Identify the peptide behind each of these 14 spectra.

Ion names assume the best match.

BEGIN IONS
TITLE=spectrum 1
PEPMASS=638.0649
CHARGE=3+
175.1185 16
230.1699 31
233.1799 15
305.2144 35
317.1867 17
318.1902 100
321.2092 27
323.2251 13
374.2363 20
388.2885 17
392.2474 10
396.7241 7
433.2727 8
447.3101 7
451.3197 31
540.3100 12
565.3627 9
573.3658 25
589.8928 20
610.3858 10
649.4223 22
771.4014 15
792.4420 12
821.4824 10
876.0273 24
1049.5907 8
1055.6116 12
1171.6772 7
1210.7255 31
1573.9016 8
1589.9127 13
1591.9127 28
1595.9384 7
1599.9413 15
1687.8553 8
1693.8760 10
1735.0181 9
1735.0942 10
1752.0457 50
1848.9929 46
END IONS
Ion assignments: 451.3197 = y1 +K[+304.2071], 565.3627 = y2 +N, 821.4824 = y4 +QQ, 392.2474 = b1 +[+304.2071]-S, 610.3858 = b6(2+), 305.2144 = cleaved tag
Candidate: [+304.2071]-SGPLK[+304.2071]QQNK[+304.2071] [high, 90%]
Calculated mass: 1911.1723 Da
Matched intensity: 13%
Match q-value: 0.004

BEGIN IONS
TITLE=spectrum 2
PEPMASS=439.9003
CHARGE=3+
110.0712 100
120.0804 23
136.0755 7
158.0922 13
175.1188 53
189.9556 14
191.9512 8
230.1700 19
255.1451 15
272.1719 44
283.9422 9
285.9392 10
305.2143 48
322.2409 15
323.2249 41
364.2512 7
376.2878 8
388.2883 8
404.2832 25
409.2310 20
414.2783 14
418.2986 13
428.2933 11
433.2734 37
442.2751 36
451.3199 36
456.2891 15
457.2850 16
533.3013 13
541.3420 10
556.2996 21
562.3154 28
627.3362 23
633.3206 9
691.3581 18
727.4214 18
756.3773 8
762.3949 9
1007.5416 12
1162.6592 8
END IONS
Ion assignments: 175.1188 = y1 +R, 272.1719 = y2 +P, 409.2310 = y3 +H, 556.2996 = y4 +F, 627.3362 = y5 +A, 756.3773 = y6 +E, 433.2734 = b1 +[+304.2071]-Q, 562.3154 = b2 +E, 691.3581 = b3 +E, 762.3949 = b4 +A, 158.0922 = y1-17, 255.1451 = y2-17, 110.0712 = Imm-H, 120.0804 = Imm-F, 305.2143 = cleaved tag
Candidate: [+304.2071]-QEEAFHPR [very high, 99%]
Calculated mass: 1316.6798 Da
Matched intensity: 55%
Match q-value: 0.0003

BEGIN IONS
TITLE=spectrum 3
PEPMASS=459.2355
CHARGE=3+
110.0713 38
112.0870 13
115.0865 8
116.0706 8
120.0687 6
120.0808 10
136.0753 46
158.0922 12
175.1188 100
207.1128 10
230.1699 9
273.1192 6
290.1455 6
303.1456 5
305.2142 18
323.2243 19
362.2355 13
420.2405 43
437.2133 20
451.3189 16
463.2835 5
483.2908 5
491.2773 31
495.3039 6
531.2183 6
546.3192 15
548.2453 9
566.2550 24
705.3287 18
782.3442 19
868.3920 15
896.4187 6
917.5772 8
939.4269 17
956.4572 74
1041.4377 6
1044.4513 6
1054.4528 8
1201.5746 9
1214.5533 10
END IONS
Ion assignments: 175.1188 = y1 +R, 290.1455 = y2 +D, 437.2133 = y3 +F, 566.2550 = y4 +E, 956.4572 = y7 +AYR, 420.2405 = b1 +[+304.2071]-D, 491.2773 = b2 +A, 1201.5746 = b7, 158.0922 = y1-17, 273.1192 = y2-17, 548.2453 = y4-18, 705.3287 = y5-17, 868.3920 = y6-17, 939.4269 = y7-17, 463.2835 = a2, 112.0870 = Imm-R-17, 120.0808 = Imm-F, 136.0753 = Imm-Y, 305.2142 = cleaved tag
Candidate: [+304.2071]-DAYREFDR [very high, 99%]
Calculated mass: 1374.6853 Da
Matched intensity: 68%
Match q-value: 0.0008

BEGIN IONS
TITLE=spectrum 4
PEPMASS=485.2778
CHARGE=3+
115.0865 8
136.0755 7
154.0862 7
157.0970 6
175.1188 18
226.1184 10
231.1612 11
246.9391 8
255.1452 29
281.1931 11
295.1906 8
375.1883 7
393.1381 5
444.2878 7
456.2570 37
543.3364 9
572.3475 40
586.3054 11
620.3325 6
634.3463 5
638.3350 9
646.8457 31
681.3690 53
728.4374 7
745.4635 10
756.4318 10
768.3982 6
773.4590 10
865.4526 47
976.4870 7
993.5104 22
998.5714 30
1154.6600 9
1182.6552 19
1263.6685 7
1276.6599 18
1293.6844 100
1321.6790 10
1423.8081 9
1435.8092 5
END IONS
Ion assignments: 175.1188 = y1 +R, 456.2570 = y4 +PSP, 681.3690 = y6 +PQ, 768.3982 = y7 +S, 865.4526 = y8 +P, 993.5104 = y9 +Q, 231.1612 = b1(2+) +[+304.2071]-R, 295.1906 = b2(2+) +Q, 773.4590 = b4 +PS, 998.5714 = b6 +PQ, 1182.6552 = b8 +PS, 255.1452 = y2-17, 976.4870 = y9-17, 572.3475 = b2-17, 756.4318 = b4-17, 745.4635 = a4, 1154.6600 = a8, 226.1184 = int. QP
Candidate: [+304.2071]-RQPSPQPSPR [very high, 99%]
Calculated mass: 1452.8122 Da
Matched intensity: 56%
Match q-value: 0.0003

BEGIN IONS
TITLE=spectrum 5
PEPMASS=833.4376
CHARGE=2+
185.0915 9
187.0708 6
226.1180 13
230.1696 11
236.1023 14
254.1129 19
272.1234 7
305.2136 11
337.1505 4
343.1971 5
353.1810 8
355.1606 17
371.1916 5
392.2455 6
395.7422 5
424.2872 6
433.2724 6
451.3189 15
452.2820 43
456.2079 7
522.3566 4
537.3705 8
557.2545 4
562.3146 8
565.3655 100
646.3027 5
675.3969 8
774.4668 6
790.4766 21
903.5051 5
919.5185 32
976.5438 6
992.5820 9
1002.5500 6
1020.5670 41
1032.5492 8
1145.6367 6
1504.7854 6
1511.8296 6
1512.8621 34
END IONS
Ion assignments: 646.3027 = y7, 452.2820 = b1 +[+304.2071]-F, 565.3655 = b2 +L, 790.4766 = b4 +PQ, 919.5185 = b5 +E, 1020.5670 = b6 +T, 187.0708 = y2-18, 1002.5500 = b6-18, 424.2872 = a1, 537.3705 = a2, 185.0915 = int. PS, 226.1180 = int. PQ, 254.1129 = int. PSS-18, 272.1234 = int. PSS, 337.1505 = int. PQE-18, 355.1606 = int. PQE, 371.1916 = int. PSSV, 456.2079 = int. PQET, 557.2545 = int. PSSVAD, 305.2136 = cleaved tag
Candidate: [+304.2071]-FLPQETPSSVADA [high, 90%]
Calculated mass: 1664.8582 Da
Matched intensity: 68%
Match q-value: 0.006

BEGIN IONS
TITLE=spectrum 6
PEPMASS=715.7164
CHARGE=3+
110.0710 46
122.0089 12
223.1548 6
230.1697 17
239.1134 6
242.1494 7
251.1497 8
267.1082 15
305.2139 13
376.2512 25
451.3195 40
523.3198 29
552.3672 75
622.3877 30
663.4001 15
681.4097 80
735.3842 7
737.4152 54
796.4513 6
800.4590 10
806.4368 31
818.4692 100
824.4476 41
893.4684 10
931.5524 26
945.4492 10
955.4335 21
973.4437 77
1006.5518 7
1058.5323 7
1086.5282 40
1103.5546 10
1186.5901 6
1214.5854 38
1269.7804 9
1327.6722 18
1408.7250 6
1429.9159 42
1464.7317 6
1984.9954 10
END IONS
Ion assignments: 451.3195 = y1 +K[+304.2071], 552.3672 = y2 +T, 681.4097 = y3 +E, 818.4692 = y4 +H, 931.5524 = y5 +L, 1408.7250 = y9, 376.2512 = b1 +[+304.2071]-A, 523.3198 = b2 +F, 622.3877 = b3 +V, 737.4152 = b4 +D, 824.4476 = b5 +S, 973.4437 = b6 +C[+45.9877], 1086.5282 = b7 +L, 1214.5854 = b8 +Q, 1327.6722 = b9 +L, 1464.7317 = b10 +H, 663.4001 = y3-18, 800.4590 = y4-18, 806.4368 = b5-18, 955.4335 = b6-18, 796.4513 = a5, 945.4492 = a6, 1058.5323 = a7, 1186.5901 = a8, 223.1548 = int. LH-28, 239.1134 = int. HE-28, 242.1494 = int. LQ, 251.1497 = int. LH, 267.1082 = int. HE, 110.0710 = Imm-H, 305.2139 = cleaved tag
Candidate: [+304.2071]-AFVDSC[+45.9877]LQLHETK[+304.2071] [high, 90%]

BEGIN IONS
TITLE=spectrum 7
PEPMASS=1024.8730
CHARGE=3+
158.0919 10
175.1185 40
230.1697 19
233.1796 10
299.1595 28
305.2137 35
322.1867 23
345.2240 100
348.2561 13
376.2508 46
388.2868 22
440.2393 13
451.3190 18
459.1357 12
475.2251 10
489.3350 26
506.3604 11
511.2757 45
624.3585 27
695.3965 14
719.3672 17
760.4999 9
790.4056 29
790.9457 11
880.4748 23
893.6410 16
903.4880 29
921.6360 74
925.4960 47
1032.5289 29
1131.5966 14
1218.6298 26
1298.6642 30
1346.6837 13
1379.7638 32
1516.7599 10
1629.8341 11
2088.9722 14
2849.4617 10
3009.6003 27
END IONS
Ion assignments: 175.1185 = y1 +R, 345.2240 = y3 +GI, 719.3672 = y7, 790.4056 = y8 +A, 903.4880 = y9 +I, 1032.5289 = y10 +E, 1131.5966 = y11 +V, 1218.6298 = y12 +S, 1346.6837 = y13 +Q, 376.2508 = b1 +[+304.2071]-A, 489.3350 = b2 +L, 921.6360 = b3 +K[+304.2071], 1379.7638 = b7, 158.0919 = y1-17, 1516.7599 = y15-64, 1629.8341 = y16-64, 624.3585 = b6-17(2+), 1298.6642 = b19-17(2+), 348.2561 = a1, 893.6410 = a3, 459.1357 = int. PPC[+45.9877]D, 305.2137 = cleaved tag
Candidate: [+304.2071]-ALK[+304.2071]PPC[+45.9877]DLSM[+15.9949]QSVEIAGTTDGIR [high, 90%]

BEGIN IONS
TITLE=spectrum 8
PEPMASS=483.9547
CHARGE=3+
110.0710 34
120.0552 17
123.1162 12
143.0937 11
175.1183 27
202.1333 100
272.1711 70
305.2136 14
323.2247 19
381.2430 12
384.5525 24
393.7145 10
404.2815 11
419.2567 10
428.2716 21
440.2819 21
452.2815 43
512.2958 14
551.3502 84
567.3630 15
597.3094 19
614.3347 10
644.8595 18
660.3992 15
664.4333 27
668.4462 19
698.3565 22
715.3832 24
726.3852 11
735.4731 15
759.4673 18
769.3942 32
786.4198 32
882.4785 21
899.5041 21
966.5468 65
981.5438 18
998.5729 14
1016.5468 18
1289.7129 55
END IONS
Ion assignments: 175.1183 = y1 +R, 272.1711 = y2 +P, 428.2716 = y3 +R, 614.3347 = y5 +GE, 715.3832 = y6 +T, 786.4198 = y7 +A, 393.7145 = y7(2+), 899.5041 = y8 +I, 998.5729 = y9 +V, 452.2815 = b1 +[+304.2071]-F, 551.3502 = b2 +V, 664.4333 = b3 +I, 735.4731 = b4 +A, 597.3094 = y5-17, 698.3565 = y6-17, 769.3942 = y7-17, 882.4785 = y8-17, 981.5438 = y9-17, 305.2136 = cleaved tag
Candidate: [+304.2071]-FVIATGERPR [very high, 99%]
Calculated mass: 1448.8424 Da
Matched intensity: 50%
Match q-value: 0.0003

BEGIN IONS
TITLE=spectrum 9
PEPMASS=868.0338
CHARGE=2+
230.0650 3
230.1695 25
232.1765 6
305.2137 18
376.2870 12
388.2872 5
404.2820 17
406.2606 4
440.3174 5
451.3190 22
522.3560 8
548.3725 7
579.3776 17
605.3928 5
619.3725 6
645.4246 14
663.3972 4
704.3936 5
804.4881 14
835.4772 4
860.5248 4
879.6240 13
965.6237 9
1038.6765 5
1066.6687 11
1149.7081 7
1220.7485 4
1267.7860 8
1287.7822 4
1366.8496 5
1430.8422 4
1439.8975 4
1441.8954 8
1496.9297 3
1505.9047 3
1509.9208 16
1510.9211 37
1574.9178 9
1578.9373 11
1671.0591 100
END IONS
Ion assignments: 451.3190 = y1 +K[+304.2071], 522.3560 = y2 +A, 404.2820 = b1 +[+304.2071]-V, 965.6237 = b3 +K[+304.2071]E, 1066.6687 = b4 +T, 605.3928 = y3-64, 835.4772 = y5-64, 1267.7860 = y6-64, 1149.7081 = b5-64, 1220.7485 = b6-64, 376.2870 = a1, 1038.6765 = a4, 305.2137 = cleaved tag
Candidate: [+304.2071]-VK[+304.2071]ETM[+15.9949]AK[+304.2071] [very high, 98%]
Calculated mass: 1734.0531 Da
Matched intensity: 28%
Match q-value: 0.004

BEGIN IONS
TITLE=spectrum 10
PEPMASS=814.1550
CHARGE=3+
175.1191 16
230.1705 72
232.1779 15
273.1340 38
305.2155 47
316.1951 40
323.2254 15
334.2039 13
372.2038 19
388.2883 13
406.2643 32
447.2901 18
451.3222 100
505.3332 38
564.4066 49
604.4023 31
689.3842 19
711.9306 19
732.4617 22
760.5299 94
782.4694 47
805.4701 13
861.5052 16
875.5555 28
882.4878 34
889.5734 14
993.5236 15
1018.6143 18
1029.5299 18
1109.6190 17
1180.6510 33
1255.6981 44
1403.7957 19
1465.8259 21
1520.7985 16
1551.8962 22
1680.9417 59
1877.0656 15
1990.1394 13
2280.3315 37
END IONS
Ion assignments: 451.3222 = y1 +K[+304.2071], 564.4066 = y2 +I, 760.5299 = y4 +PV, 889.5734 = y5 +E, 1018.6143 = y6 +E, 406.2643 = b1 +[+304.2071]-T, 505.3332 = b2 +V, 604.4023 = b3 +V, 732.4617 = b4 +Q, 861.5052 = b5 +E, 711.9306 = b7(2+) +K[+304.2071]E, 1551.8962 = b8 +E, 1680.9417 = b9 +E, 1877.0656 = b11 +PV, 1990.1394 = b12 +I, 305.2155 = cleaved tag
Candidate: [+304.2071]-TVVQEK[+304.2071]EEEPVIK[+304.2071] [very high, 99%]
Calculated mass: 2439.4406 Da
Matched intensity: 49%
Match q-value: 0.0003

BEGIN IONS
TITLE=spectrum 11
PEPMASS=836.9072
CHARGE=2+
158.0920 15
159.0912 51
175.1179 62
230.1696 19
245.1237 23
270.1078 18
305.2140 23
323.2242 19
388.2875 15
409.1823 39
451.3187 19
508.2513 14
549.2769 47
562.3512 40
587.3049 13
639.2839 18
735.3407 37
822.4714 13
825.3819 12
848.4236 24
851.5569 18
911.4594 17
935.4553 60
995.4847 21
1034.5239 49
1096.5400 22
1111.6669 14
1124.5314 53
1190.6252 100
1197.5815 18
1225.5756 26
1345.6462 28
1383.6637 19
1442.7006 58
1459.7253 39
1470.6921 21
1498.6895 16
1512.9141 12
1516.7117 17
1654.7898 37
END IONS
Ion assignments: 175.1179 = y1 +R, 549.2769 = y4 +TWS, 735.3407 = y6 +GE, 848.4236 = y7 +L, 935.4553 = y8 +S, 1034.5239 = y9 +V, 1190.6252 = y10 +R, 1459.7253 = y13 +PGD, 639.2839 = b6, 825.3819 = b8 +VS, 995.4847 = b10 +LG, 1124.5314 = b11 +E, 1225.5756 = b12 +T, 1498.6895 = b14 +WS, 158.0920 = y1-17, 245.1237 = y2-17, 587.3049 = y10-17(2+), 1345.6462 = y12-17, 1442.7006 = y13-17, 1096.5400 = a11, 1197.5815 = a12, 1470.6921 = a14, 270.1078 = int. PGD, 159.0912 = Imm-W
Candidate: [+42.0106]-GNPGDRVSLGETWSR [very high, 99%]
Calculated mass: 1671.7965 Da
Matched intensity: 71%
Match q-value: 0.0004

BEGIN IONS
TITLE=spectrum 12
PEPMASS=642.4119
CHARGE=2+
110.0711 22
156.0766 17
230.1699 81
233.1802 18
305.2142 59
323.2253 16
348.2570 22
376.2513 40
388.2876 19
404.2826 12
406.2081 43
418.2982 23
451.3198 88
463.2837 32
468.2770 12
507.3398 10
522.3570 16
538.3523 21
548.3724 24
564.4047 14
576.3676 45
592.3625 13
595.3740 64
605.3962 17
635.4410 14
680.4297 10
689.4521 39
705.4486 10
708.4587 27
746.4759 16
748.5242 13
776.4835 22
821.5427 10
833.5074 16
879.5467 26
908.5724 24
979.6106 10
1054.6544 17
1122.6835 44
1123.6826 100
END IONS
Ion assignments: 451.3198 = y1 +K[+304.2071], 538.3523 = y2 +S, 595.3740 = y3 +G, 708.4587 = y4 +L, 821.5427 = y5 +L, 908.5724 = y6 +S, 376.2513 = b1 +[+304.2071]-A, 463.2837 = b2 +S, 576.3676 = b3 +L, 689.4521 = b4 +L, 746.4759 = b5 +G, 833.5074 = b6 +S, 348.2570 = a1, 548.3724 = a3, 305.2142 = cleaved tag
Candidate: [+304.2071]-ASLLGSK[+304.2071] [very high, 99%]
Calculated mass: 1282.8106 Da
Matched intensity: 47%
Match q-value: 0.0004

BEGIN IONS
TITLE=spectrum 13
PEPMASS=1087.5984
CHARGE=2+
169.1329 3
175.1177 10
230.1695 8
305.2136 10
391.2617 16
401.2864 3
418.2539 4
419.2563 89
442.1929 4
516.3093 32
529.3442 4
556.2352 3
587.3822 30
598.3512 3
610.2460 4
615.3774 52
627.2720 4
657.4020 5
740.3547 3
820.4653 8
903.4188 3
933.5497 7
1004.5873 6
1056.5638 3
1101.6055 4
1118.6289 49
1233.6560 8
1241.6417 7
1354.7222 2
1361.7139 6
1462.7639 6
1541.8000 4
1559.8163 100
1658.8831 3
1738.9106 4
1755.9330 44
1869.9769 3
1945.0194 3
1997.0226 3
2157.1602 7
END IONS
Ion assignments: 175.1177 = y1 +R, 401.2864 = y3 +LL, 529.3442 = y4 +Q, 657.4020 = y5 +Q, 820.4653 = y6 +Y, 933.5497 = y7 +L, 1004.5873 = y8 +A, 1118.6289 = y9 +N, 1233.6560 = y10 +D, 1361.7139 = y11 +Q, 1462.7639 = y12 +T, 1559.8163 = y13 +P, 1658.8831 = y14 +V, 1755.9330 = y15 +P, 419.2563 = b1 +[+304.2071]-N, 516.3093 = b2 +P, 615.3774 = b3 +V, 1056.5638 = b7, 1241.6417 = b9 +NA, 1354.7222 = b10 +L, 1101.6055 = y9-17, 1541.8000 = y13-18, 1738.9106 = y15-17, 598.3512 = b3-17, 1869.9769 = b14-17, 391.2617 = a1, 587.3822 = a3, 442.1929 = int. PTQD, 556.2352 = int. PTQDN, 627.2720 = int. PTQDNA, 305.2136 = cleaved tag
Candidate: [+304.2071]-NPVPTQDNALYQQLLR [very high, 99%]
Calculated mass: 2173.1816 Da
Matched intensity: 93%
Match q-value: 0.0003

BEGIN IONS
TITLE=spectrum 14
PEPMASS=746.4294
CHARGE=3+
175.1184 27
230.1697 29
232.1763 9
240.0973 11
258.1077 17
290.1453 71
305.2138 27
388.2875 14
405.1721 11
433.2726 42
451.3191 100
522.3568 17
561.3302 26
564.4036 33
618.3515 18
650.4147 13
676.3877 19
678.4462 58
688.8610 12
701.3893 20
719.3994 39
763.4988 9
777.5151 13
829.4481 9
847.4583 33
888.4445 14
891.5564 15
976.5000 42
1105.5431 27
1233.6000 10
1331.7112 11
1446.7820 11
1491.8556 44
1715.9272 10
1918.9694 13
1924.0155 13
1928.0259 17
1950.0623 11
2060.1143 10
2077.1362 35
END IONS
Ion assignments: 451.3191 = y1 +K[+304.2071], 522.3568 = y2 +A, 650.4147 = y3 +Q, 763.4988 = y4 +L, 1715.9272 = b14, 305.2138 = cleaved tag
Candidate: [+304.2071]-AEAARIEGEGSVLQAK[+304.2071] [high, 85%]
Calculated mass: 2236.2672 Da
Matched intensity: 18%
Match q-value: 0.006

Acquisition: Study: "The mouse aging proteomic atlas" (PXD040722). Sample species: Mus musculus. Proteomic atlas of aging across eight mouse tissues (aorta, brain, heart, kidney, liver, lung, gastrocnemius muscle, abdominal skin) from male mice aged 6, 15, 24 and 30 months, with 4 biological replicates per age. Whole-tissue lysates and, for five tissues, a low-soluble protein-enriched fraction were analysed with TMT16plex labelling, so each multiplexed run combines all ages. The peptides result from digestion with trypsin. Analysis was carried out on Orbitrap Fusion Lumos.